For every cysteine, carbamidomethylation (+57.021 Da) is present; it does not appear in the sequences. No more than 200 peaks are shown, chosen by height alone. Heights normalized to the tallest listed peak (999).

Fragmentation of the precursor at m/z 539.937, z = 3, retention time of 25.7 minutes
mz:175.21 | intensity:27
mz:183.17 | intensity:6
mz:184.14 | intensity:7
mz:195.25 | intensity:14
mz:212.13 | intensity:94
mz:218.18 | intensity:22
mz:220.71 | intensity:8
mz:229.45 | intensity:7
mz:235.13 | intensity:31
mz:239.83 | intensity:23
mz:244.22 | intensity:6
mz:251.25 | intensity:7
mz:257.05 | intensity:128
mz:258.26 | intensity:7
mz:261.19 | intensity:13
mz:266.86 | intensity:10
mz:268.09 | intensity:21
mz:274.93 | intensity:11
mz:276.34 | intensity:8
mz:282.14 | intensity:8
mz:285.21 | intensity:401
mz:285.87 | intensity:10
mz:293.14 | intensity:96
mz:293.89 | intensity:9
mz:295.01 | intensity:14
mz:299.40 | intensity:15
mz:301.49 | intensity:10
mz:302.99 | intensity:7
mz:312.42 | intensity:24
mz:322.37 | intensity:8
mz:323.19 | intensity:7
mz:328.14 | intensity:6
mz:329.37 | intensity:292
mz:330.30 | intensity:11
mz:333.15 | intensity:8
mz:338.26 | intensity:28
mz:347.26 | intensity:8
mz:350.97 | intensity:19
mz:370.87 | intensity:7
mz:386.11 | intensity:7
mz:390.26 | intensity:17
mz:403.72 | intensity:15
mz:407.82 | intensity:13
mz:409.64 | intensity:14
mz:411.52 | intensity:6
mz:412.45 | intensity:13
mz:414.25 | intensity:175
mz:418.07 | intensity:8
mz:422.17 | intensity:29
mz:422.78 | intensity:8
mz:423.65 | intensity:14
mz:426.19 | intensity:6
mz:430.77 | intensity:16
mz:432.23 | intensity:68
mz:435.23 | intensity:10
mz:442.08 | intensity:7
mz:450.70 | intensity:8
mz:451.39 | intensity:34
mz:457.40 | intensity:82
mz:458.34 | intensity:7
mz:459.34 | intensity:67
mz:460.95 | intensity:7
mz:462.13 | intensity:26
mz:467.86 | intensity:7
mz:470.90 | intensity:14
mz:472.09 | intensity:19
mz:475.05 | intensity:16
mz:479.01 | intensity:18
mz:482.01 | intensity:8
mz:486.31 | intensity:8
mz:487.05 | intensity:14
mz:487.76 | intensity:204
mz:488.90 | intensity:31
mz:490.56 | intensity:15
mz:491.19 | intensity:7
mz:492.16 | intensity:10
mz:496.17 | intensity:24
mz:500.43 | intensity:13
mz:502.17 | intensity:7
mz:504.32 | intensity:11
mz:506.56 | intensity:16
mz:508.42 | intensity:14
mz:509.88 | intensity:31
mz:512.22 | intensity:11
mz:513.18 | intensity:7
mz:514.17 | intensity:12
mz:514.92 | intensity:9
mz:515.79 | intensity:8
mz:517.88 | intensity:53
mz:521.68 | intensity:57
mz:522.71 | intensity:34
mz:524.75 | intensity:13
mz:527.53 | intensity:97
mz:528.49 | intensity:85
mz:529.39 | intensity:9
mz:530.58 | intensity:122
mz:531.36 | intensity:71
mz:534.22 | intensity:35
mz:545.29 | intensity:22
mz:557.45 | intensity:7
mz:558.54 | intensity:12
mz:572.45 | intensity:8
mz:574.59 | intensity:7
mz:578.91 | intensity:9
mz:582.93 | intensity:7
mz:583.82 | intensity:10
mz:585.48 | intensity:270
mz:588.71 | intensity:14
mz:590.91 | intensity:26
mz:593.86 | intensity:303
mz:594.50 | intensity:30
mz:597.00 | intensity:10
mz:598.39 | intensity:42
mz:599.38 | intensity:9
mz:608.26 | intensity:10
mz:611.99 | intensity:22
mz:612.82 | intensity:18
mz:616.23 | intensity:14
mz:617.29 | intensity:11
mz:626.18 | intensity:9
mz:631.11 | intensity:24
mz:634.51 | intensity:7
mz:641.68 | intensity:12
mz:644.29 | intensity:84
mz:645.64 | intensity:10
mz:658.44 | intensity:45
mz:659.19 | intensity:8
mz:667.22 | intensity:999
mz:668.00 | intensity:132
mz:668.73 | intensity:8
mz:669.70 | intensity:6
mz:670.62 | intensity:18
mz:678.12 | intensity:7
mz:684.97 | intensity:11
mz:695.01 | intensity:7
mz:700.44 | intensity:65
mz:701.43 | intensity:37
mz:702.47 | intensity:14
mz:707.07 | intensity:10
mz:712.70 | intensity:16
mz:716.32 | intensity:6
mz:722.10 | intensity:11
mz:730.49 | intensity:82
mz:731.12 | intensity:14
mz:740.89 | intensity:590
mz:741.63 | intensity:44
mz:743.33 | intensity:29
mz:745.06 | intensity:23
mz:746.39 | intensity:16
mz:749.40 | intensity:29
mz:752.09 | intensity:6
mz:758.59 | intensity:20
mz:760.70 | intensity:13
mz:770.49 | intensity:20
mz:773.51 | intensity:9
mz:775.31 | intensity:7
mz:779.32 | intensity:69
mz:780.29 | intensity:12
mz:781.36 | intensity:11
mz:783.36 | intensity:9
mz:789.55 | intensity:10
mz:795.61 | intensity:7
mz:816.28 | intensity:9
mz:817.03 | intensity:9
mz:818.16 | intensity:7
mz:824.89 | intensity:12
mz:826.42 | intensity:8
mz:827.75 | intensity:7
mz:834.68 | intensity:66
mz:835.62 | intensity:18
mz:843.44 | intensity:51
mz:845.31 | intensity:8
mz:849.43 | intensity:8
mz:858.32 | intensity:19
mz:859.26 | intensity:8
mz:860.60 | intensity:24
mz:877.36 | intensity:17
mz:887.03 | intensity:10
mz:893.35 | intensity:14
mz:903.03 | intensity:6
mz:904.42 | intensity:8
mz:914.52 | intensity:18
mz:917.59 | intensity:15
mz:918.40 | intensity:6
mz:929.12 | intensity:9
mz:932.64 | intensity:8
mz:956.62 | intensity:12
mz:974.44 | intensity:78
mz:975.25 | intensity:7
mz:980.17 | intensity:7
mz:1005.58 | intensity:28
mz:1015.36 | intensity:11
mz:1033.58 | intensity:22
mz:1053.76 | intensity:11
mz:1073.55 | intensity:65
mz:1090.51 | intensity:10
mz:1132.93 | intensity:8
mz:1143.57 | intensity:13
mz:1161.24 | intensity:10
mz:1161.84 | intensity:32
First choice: HFFLVGGCDGAKPGR, probability 99%
Modified residues: only the fixed ones | Molecular formula: C72H108N22O19S | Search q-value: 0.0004 | Order not fixed by the main ion series: G10-A11, P13-G14
Peaks accounted for:
175.21 → y(1)
329.37 → y(3)
457.40 → y(4)
585.48 → y(6)
293.14 → y(6)++
700.44 → y(7)
860.60 → y(8)
459.34 → y(9)++
974.44 → y(10)
487.76 → y(10)++
1073.55 → y(11)
593.86 → y(12)++
667.22 → y(13)++
740.89 → y(14)++
285.21 → b(2)
432.23 → b(3)
545.29 → b(4)
644.29 → b(5)
758.59 → b(7)
1033.58 → b(9)
414.25 → b(3)-H2O
527.53 → b(4)-H2O
257.05 → a(2)
458.34 → y(4) isotope
975.25 → y(10) isotope

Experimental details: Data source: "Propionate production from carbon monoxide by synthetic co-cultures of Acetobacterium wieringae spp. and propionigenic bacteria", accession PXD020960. Organisms in this study: Acetobacterium wieringae and Anaerotignum neopropionicum DSM 3847. The sample: strain: Acetobacterium wieringae strain JM + Anaerotignum neopropionicum DSM 3847; material: cell pellet; treatment: carbon monoxide with 20 mM acetate; medium: basal medium with 1 mM formate, 0.1 g/L yeast extract, 20 mM acetate, CO/N2/CO2 (50:30:20) headspace; time: day 15; extract: SDS lysate, in-gel trypsin digest; fraction: gel slice 1. Protease used: trypsin. How were the spectra acquired? On LTQ Orbitrap, using CID. Fragment m/z values are accurate only to about 0.5.